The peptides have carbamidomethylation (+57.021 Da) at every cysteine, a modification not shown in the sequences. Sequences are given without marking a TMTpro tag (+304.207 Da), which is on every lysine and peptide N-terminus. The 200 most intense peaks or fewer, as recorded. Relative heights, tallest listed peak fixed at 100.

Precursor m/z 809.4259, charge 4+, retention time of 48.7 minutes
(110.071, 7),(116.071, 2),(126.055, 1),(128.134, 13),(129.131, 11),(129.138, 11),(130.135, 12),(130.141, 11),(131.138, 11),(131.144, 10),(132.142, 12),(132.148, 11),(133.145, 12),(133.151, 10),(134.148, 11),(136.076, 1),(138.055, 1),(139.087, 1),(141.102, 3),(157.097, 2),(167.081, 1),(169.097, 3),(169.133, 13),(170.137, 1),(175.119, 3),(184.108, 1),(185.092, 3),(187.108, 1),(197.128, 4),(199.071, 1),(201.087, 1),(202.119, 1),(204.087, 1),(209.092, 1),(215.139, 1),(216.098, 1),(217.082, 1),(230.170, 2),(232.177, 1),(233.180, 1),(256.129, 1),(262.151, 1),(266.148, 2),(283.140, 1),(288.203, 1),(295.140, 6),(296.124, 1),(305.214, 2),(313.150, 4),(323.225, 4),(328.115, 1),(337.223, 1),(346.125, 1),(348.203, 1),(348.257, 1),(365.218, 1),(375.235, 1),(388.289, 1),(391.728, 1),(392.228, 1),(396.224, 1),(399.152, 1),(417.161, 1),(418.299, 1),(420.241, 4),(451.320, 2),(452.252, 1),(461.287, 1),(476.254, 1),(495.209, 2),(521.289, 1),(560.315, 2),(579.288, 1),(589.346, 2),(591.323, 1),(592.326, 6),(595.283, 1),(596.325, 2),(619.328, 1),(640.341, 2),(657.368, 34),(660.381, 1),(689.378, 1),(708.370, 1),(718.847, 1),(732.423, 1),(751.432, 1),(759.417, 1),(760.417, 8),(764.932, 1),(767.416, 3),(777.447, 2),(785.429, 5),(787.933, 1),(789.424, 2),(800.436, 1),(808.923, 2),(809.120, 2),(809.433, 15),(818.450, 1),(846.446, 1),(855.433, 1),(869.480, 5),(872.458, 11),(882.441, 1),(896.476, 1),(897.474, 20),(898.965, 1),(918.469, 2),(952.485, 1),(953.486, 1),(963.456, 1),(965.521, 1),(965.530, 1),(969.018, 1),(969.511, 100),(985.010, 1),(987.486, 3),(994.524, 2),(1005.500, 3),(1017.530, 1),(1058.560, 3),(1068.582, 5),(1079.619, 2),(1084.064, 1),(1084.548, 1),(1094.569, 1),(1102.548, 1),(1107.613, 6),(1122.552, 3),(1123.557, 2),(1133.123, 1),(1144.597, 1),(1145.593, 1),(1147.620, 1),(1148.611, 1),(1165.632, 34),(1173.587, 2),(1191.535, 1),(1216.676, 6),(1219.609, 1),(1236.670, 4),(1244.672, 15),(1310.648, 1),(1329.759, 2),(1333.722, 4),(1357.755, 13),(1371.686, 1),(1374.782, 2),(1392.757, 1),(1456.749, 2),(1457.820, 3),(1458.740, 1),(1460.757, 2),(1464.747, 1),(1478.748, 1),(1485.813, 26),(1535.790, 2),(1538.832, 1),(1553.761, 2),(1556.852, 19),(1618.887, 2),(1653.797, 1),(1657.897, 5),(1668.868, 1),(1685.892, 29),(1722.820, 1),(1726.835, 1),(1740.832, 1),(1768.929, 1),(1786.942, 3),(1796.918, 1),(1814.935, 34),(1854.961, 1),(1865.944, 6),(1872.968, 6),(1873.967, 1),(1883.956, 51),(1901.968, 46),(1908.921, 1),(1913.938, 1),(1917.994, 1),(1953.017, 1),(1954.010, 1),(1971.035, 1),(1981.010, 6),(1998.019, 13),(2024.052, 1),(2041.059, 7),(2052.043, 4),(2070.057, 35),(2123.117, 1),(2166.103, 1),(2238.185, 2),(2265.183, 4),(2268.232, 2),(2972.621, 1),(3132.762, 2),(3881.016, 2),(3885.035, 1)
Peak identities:
- y1+ +R, 175.119
- y2+ +S, 262.151
- y3+ +L, 375.235
- y5+ +GQ, 560.315
- y6+ +P, 657.368
- y7+ +Q, 785.429
- y8+ +S, 872.458
- y9+ +P, 969.511
- y10+ +V, 1068.582
- y11+ +P, 1165.632
- y12+ +A, 1236.670
- y13+ +P, 1333.722
- b1+ +D, 420.241
- b2+ +T, 521.289
- b3+ +A, 592.326
- b4+ +P, 689.378
- b5+ +A, 760.417
- b6+ +H, 897.474
- b7+ +P, 994.524
- b8+ +L, 1107.613
- b9+ +H, 1244.672
- b10+ +L, 1357.755
- b11+ +Q, 1485.813
- b12+ +A, 1556.852
- b13+ +E, 1685.892
- b14+ +E, 1814.935
- b15+ +S, 1901.968
- b17+ +PA, 2070.057
- b18++ +P, 1084.064
- y6-NH3+, 640.341
- y7-H2O+, 767.416
- y8-NH3+, 855.433
- y9-NH3+, 952.485
- y9-H2O++, 476.254
- y11-H2O+, 1147.620
- y11-NH3+, 1148.611
- b12-H2O+, 1538.832
- b13-NH3+, 1668.868
- b14-H2O+, 1796.918
- b14-H2O++, 898.965
- b15-H2O+, 1883.956
- b16-H2O+, 1981.010
- b17-H2O+, 2052.043
- b26-NH3++, 1478.748
- a5+, 732.423
- a6+, 869.480
- a8+, 1079.619
- a9+, 1216.676
- a10+, 1329.759
- a11+, 1457.820
- a13+, 1657.897
- a14+, 1786.942
- a15+, 1873.967
- internal-AP-CO, 141.102
- internal-SP-CO, 157.097
- internal-SP-H2O, 167.081
- internal-AP, 169.097
- internal-PV-CO, 169.133
- internal-SP, 185.092
- internal-PV, 197.128
- internal-ES-H2O, 199.071
- internal-AE, 201.087
- internal-SQ, 216.098
- internal-ES, 217.082
- internal-SPA, 256.129
- internal-PAP, 266.148
- internal-QPG, 283.140
- internal-PSQ-H2O, 295.140
- internal-PSQ, 313.150
- internal-EES-H2O, 328.115
- internal-EES, 346.125
- internal-HPL, 348.203
- internal-PAPV, 365.218
- internal-PGQL, 396.224
- internal-AEES, 417.161
- internal-PLHL, 461.287
- internal-PLHLQ, 589.346
- internal-PSQPGQ, 595.283
- internal-PLHLQA, 660.381
- imm(H), 110.071
- whole tag, 305.214
- tag reporter, 128.134
- tag reporter, 129.131
- tag reporter, 129.138
- tag reporter, 130.135
- tag reporter, 130.141
- tag reporter, 131.138
- tag reporter, 131.144
- tag reporter, 132.142
- tag reporter, 132.148
- tag reporter, 133.145
- tag reporter, 133.151
- tag reporter, 134.148
- internal-PV-CO isotope, 170.137
- y9-NH3+ isotope, 953.486
Peptide: DTAPAHPLHLQAEESPAPVPSQPGQLSR
Match probability: 0.99
Modifications: only the fixed ones; Molecular formula: C135[13C]7H225N39[15N]2O45; Calculated monoisotopic mass: 3233.6754 Da; Error: -0.3 ppm; Matched intensity: 82%; Backbone bonds with an ion: 26 of 27; Precursor neutral mass: 3233.674 Da

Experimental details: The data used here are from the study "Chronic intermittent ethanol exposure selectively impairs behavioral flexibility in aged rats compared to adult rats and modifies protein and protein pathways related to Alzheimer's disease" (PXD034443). The origin of the sample is Rattus norvegicus. Sample conditions: material: hippocampus; time: aged (70 weeks old at start); tmt mix: ethanol gavage and water gavage rats; fraction: 15. Digest: trypsin. Recorded on Q Exactive HF.